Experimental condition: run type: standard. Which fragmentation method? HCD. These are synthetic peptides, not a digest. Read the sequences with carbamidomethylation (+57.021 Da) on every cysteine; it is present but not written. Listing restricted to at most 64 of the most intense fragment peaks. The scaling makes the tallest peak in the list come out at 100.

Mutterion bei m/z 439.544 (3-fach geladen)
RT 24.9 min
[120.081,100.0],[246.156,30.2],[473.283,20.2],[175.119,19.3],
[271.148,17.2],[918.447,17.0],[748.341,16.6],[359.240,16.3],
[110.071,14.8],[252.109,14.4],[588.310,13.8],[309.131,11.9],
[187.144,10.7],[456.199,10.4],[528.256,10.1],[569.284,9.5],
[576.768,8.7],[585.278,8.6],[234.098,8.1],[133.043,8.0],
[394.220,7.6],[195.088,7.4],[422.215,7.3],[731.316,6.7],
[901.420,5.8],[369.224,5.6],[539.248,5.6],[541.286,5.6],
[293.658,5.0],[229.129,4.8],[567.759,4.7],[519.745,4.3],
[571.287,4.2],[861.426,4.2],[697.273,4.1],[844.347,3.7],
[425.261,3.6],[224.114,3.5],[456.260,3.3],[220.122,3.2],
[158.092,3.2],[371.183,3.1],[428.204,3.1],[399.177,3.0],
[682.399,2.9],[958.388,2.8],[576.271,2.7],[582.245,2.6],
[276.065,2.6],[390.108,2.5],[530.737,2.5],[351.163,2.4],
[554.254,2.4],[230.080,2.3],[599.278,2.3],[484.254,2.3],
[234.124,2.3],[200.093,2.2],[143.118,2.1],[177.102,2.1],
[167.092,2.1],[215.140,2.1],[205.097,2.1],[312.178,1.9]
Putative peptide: FGGHGICDNIAR, probability 99%
Formula: C55H85N19O17S
Monoisotopic mass: 1315.6092 Da
Share of listed intensity explained: 80%
Ions assigned:
[120.081,100.0] [immonium F],[246.156,30.2] [y(2)],[473.283,20.2] [y(4)],[175.119,19.3] [y(1)],
[271.148,17.2] [unknown],[918.447,17.0] [y(8)],[748.341,16.6] [y(6)],[359.240,16.3] [y(3)],
[110.071,14.8] [immonium H],[252.109,14.4] [int(GGH)],[588.310,13.8] [y(5)],[309.131,11.9] [int(GGHG)],
[187.144,10.7] [unknown],[456.199,10.4] [b(5)],[528.256,10.1] [y(9)(2+)],[569.284,9.5] [b(6)],
[576.768,8.7] [y(11)-17(2+)],[585.278,8.6] [y(11)(2+)],[234.098,8.1] [unknown],[133.043,8.0] [immonium C(cam)],
[394.220,7.6] [unknown],[195.088,7.4] [int(GH)],[422.215,7.3] [y(7)-18(2+)],[731.316,6.7] [y(6)-17],
[901.420,5.8] [y(8)-17],[369.224,5.6] [unknown],[539.248,5.6] [unknown],[541.286,5.6] [a(6)],
[293.658,5.0] [unknown],[229.129,4.8] [y(2)-17],[567.759,4.7] [unknown],[519.745,4.3] [y(9)-17(2+)],
[571.287,4.2] [y(5)-17],[861.426,4.2] [y(7)],[697.273,4.1] [unknown],[844.347,3.7] [b(8)],
[425.261,3.6] [unknown],[224.114,3.5] [unknown],[456.260,3.3] [y(4)-17],[220.122,3.2] [unknown],
[158.092,3.2] [y(1)-17],[371.183,3.1] [a(4)],[428.204,3.1] [a(5)],[399.177,3.0] [b(4)],
[682.399,2.9] [unknown],[958.388,2.8] [b(9)],[576.271,2.7] [y(11)-18(2+)],[582.245,2.6] [unknown],
[276.065,2.6] [int(CD)],[390.108,2.5] [int(CDN)],[530.737,2.5] [unknown],[351.163,2.4] [unknown],
[554.254,2.4] [unknown],[230.080,2.3] [unknown],[599.278,2.3] [unknown],[484.254,2.3] [unknown],
[234.124,2.3] [a(3)],[200.093,2.2] [b(4)(2+)],[143.118,2.1] [unknown],[177.102,2.1] [a(2)],
[167.092,2.1] [int(GH-28)],[215.140,2.1] [unknown],[205.097,2.1] [b(2)],[312.178,1.9] [unknown]